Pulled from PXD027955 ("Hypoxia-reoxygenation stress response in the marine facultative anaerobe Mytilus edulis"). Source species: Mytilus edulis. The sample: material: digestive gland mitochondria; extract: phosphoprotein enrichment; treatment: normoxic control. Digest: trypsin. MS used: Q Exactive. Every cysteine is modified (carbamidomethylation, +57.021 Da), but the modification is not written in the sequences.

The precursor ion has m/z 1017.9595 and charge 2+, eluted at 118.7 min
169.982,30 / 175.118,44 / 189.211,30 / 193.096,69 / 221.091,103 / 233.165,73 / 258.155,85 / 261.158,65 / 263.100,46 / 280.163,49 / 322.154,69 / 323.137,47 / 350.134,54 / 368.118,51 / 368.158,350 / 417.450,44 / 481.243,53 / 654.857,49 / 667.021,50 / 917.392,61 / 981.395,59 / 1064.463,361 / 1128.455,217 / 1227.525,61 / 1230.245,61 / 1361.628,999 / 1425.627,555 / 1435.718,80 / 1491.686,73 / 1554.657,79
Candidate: GYFIEPTVFSDVNEDM[Oxidation]R
Estimated confidence: 99%
Close rivals: n/a
PTMs: oxidation on M16 | Chemical formula: C90H131N21O31S | Calculated mass: 2033.9041 Da | Precursor mass error: +0.2 ppm | Explained intensity: 85% | Bonds covered: 9 of 16 | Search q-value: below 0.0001 | Protein match: Omega-crystallin (MEDL_55966, A0A8S3UK90) | Position in protein: 381-397 | Order not shown by the fragments: G1-Y2, P6-T7, S10-D15
Fragment annotation:
y(12)-CH4SO: 1361.63
y(12): 1425.63
y(9)-CH4SO: 1064.46
b(3): 368.16
y(9): 1128.46
b(2): 221.09
y(2)-CH4SO: 258.16
y(13): 1554.66
FI-CO internal: 233.17
y(2): 322.15
a(2): 193.10
FI internal: 261.16
y(10): 1227.53
y(8)-CH4SO: 917.39
y(8): 981.40
FSD internal: 350.13
b(4): 481.24
y(1): 175.12